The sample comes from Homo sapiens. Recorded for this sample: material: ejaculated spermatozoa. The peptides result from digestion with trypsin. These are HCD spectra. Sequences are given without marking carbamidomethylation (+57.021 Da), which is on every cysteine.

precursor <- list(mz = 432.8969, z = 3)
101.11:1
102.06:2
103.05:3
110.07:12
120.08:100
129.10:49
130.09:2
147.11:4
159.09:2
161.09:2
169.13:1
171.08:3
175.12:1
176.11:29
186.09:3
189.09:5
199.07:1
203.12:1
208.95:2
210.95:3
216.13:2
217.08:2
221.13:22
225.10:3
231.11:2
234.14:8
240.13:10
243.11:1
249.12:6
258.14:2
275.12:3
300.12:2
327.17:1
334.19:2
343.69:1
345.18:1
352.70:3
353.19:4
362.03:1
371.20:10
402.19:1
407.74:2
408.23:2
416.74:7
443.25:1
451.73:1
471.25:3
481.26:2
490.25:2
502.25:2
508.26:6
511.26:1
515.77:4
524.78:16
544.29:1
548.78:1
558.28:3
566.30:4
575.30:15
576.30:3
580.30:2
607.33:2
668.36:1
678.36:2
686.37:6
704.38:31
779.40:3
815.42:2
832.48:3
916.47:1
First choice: FTSEKPVHHSK
How sure: 99%
PTMs: none | Formula: C58H89N17O17 | Error: +5.1 ppm | Intensity explained: 83% | Bond coverage: 10 of 10 | Protein: L-lactate dehydrogenase A-like 6B (LDHAL6B, Q9BYZ2) | Location: 61-71 | Taxon: Homo sapiens | Measured neutral mass: 1295.669 Da | Residues whose order the peaks leave open: none
Fragment ions: {"147.11": "y_1", "234.14": "y_2", "371.20": "y_3", "508.26": "y_4", "607.33": "y_5", "704.38": "y_6", "352.70": "y_6(2+)", "832.48": "y_7", "416.74": "y_7(2+)", "481.26": "y_8(2+)", "524.78": "y_9(2+)", "575.30": "y_10(2+)", "249.12": "b_2", "129.10": "y_1-18", "130.09": "y_1-17", "216.13": "y_2-18", "353.19": "y_3-18", "490.25": "y_4-18", "686.37": "y_6-18", "343.69": "y_6-18(2+)", "407.74": "y_7-18(2+)", "408.23": "y_7-17(2+)", "515.77": "y_9-18(2+)", "566.30": "y_10-18(2+)", "231.11": "b_2-18", "221.13": "a_2", "161.09": "int TS-28", "171.08": "int TS-18", "189.09": "int TS", "199.07": "int SE-18", "217.08": "int SE", "225.10": "int HS", "240.13": "int EK-18", "258.14": "int EK", "275.12": "int HH", "327.17": "int SEK-18", "334.19": "int PVH", "345.18": "int SEK", "471.25": "int PVHH", "558.28": "int PVHHS", "101.11": "K immonium", "102.06": "E immonium", "110.07": "H immonium", "120.08": "F immonium"}